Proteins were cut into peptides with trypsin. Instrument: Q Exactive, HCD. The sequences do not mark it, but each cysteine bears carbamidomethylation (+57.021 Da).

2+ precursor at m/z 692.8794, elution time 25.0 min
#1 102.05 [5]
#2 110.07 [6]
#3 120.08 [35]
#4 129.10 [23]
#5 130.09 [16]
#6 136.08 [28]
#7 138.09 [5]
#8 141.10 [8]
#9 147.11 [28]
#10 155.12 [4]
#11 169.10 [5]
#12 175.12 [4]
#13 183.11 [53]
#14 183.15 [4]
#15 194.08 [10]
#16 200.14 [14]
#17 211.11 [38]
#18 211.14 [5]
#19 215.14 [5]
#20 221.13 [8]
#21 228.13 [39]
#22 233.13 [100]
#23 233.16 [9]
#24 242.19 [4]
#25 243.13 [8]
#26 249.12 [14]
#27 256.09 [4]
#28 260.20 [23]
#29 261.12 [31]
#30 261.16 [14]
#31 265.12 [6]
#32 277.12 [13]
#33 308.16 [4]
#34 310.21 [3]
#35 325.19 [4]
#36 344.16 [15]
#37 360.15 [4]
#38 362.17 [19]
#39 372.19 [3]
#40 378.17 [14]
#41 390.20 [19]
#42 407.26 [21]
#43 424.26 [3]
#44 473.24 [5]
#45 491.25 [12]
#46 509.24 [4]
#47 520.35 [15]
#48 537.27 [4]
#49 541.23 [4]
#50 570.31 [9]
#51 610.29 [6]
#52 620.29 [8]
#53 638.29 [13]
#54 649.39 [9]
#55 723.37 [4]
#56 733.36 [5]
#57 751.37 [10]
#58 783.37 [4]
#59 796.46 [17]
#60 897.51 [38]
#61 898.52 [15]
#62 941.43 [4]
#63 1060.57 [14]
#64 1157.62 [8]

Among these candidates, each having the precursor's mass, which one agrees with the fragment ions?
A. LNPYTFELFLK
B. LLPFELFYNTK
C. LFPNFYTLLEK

A fits best. Ion types: b and y; matched: 11 for A, 1 for B and 2 for C.

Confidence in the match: confident
Assigned peaks:
102.05,immonium E
120.08,immonium F
129.10,y1-H2O
130.09,y1-NH3
136.08,immonium Y
147.11,y1
200.14,a2
211.11,b2-NH3
215.14,EL-CO internal
221.13,TF-CO internal
228.13,b2
233.13,PY-CO internal
233.16,LF-CO internal
242.19,y2-H2O
243.13,EL internal
249.12,TF internal
260.20,y2
261.12,PY internal
261.16,LF internal
265.12,YT internal
277.12,FE internal
308.16,b3-NH3
325.19,b3
344.16,PYT-H2O internal
360.15,TFE-H2O internal
362.17,PYT internal
372.19,FEL-H2O internal
378.17,TFE internal
390.20,FEL internal
407.26,y3
491.25,TFEL internal
509.24,PYTF internal
520.35,y4
537.27,FELF internal
541.23,YTFE internal
570.31,y9-H2O^2
649.39,y5
796.46,y6
897.51,y7
1060.57,y8
1157.62,y9